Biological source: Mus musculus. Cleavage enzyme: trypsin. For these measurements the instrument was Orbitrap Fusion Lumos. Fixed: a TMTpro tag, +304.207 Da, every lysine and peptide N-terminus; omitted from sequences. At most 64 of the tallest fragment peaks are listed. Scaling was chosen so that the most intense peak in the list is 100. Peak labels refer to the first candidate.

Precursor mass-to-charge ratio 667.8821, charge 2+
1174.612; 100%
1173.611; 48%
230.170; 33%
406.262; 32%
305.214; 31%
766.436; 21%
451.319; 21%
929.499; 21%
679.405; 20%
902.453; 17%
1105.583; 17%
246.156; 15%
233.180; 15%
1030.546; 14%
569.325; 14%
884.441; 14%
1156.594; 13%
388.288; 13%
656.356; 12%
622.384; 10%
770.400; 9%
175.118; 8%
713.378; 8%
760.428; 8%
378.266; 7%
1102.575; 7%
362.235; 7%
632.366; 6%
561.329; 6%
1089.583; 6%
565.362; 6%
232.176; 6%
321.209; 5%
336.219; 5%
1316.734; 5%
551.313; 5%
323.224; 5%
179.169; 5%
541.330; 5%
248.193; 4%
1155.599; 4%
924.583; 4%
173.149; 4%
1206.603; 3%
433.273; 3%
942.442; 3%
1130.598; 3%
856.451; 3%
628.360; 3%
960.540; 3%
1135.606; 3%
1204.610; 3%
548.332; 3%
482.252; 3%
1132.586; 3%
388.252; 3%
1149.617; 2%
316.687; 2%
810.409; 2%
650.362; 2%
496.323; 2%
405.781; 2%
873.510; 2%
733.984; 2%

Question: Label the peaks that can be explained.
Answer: 451.32 y1 +K, 565.36 y2 +N, 622.38 y3 +G, 679.41 y4 +G, 766.44 y5 +S, 929.50 y6 +Y, 406.26 b1 +T, 569.33 b2 +Y, 656.36 b3 +S, 713.38 b4 +G, 770.40 b5 +G, 884.44 b6 +N, 548.33 y2-NH3, 551.31 b2-H2O, 378.27 a1, 541.33 a2, 628.36 a3, 856.45 a6, 305.21 whole tag

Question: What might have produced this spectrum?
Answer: TYSGGNK 0.99

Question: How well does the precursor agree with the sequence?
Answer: Theoretical m/z = 667.8816, thus error = +0.7 ppm.

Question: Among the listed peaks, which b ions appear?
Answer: b1, b2, b3, b4, b5 and b6.

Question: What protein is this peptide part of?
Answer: ATP-binding cassette sub-family A member 7 (Abca7, Q91V24), residues 1939 to 1945; the same sequence is also encoded elsewhere (other genes: 4).